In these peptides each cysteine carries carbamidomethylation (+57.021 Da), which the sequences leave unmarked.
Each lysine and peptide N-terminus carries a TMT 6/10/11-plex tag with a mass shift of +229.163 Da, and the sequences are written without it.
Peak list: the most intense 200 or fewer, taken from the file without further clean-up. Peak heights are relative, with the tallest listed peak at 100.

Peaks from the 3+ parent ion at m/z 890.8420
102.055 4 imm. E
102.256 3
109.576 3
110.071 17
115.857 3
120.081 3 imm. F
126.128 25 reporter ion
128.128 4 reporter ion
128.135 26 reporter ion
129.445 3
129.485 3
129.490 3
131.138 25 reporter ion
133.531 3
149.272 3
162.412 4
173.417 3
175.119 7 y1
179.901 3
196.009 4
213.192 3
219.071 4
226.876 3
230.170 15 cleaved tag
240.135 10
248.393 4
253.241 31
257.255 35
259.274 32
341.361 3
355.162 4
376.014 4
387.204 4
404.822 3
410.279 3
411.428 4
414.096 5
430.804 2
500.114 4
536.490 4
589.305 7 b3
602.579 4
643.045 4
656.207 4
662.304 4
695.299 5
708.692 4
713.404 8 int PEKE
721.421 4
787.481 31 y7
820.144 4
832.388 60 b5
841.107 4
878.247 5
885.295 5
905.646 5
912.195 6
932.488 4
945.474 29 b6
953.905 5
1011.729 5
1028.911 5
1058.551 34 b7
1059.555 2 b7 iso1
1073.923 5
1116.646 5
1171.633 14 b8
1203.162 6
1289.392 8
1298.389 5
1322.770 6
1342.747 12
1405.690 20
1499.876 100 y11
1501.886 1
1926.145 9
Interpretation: EETNEILIPEKEPGVFLVR, probability 0.90
PTMs: only the fixed ones
Elemental formula: C116[13C]8H202N26[15N]2O36
Calculated monoisotopic mass: 2669.5046 Da
Precursor error: -0.1 ppm
Explained intensity: 52%
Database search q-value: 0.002
Protein match: Proto-oncogene C-crk (MGAL_10B014423, A0A8B6EKI7)
Residues: 21-39
Species: Mytilus galloprovincialis
Measured neutral mass: 2669.504 Da
Residues the ladder does not order: E1-T3, N4-E5, P9-E12, P13-V18

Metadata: The analysed material came from Mytilus galloprovincialis. Sample details: run type: fraction series; material: gills; mixed conditions: control, solvent control (acetone) and TDCPP 10 µg/L at 7 and 28 days; extract: high pH reversed-phase peptide fraction; fraction: fraction 4. Cleaved with trypsin. Which instrument? LTQ Orbitrap Elite.